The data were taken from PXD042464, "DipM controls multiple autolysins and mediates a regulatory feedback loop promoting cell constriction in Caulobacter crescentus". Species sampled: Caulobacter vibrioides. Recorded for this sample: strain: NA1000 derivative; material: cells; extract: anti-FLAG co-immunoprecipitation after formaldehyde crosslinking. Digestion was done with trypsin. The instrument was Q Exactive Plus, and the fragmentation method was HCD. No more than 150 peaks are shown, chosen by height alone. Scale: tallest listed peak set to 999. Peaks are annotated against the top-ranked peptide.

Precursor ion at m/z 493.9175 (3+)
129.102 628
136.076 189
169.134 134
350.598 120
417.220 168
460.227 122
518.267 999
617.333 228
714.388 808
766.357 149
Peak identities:
| m/z | ion |
|---|---|
| 417.220 | y3 |
| 518.267 | y4 |
| 617.333 | y5 |
| 714.388 | y6 |
| 766.357 | b6 |
| 136.076 | immonium Y |
Sequence: KIYC[Carbamidomethyl]NSPVTQNR (probable)
Modifications: carbamidomethylation on C4
Formula: C62H102N20O20S
Calculated monoisotopic mass: 1478.7300 Da
Mass error: +0.5 ppm
Matched intensity: 72%
Backbone bonds with an ion: 4 of 11
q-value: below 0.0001
From protein: Glycosyltransferase (CCNA_01066, A0A0H3C6E6)
Location: 132-143
Organism: Caulobacter vibrioides
Measured neutral mass: 1478.731 Da